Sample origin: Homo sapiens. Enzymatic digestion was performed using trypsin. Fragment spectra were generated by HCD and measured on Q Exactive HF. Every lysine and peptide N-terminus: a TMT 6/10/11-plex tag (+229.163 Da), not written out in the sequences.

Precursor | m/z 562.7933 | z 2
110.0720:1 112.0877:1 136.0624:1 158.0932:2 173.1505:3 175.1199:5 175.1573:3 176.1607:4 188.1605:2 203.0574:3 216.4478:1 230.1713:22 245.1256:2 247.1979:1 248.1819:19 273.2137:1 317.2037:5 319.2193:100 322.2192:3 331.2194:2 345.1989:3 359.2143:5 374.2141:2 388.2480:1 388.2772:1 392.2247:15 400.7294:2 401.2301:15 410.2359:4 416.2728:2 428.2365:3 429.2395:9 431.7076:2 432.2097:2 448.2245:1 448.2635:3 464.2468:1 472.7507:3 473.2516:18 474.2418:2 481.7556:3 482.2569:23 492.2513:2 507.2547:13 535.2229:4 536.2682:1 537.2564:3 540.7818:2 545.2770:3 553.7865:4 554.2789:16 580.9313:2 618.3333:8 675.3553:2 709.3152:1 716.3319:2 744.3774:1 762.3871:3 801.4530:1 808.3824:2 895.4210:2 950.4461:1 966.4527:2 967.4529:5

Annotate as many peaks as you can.
175.12 → y(1)
507.25 → y(5)
709.32 → y(7)
808.38 → y(8)
317.20 → b(1)
416.27 → b(2)
618.33 → b(4)
675.36 → b(5)
762.39 → b(6)
158.09 → y(1)-NH3
245.13 → y(2)-NH3
744.38 → b(6)-H2O
388.28 → a(2)
553.79 → precursor-H2O++
554.28 → precursor-NH3++
112.09 → imm R-NH3
230.17 → tag ion

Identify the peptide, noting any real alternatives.
SVSDGSTSR (0.99)

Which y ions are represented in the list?
y1, y5, y7 and y8.